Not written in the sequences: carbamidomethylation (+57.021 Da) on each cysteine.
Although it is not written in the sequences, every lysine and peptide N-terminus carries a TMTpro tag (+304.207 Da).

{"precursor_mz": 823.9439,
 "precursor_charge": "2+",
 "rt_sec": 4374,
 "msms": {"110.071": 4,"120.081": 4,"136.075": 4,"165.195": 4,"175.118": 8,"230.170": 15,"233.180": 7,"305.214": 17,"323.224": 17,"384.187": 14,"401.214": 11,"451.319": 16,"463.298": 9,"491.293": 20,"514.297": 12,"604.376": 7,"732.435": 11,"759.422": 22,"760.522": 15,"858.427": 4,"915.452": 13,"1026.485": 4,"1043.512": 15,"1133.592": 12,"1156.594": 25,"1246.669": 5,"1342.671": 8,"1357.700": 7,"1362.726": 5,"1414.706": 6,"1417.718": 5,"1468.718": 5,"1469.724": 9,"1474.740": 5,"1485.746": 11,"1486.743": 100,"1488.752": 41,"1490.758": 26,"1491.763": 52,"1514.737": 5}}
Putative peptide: WLQGSQELPRE - 99%
Modifications: only the fixed ones
Calculated mass: 1645.8749 Da
Mass error: -1.0 ppm
Intensity explained: 31%
Bond coverage: 6 of 10
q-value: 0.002
Termini: one end was not made by the enzyme
Residues the ladder does not order: S5-E7, P9-E11
Fragment matches: 305.214: tag ion, 384.187: y3-NH3+, 401.214: y3+, 463.298: a1+, 491.293: b1+, 514.297: y4+, 604.376: b2+, 732.435: b3+, 858.427: y7+, 915.452: y8+, 1026.485: y9-NH3+, 1043.512: y9+, 1133.592: b7+, 1156.594: y10+, 1246.669: b8+

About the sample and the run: Origin (species): Homo sapiens. Proteins were subjected to digestion with trypsin. Spectra were recorded on Orbitrap Exploris 480 using HCD fragmentation.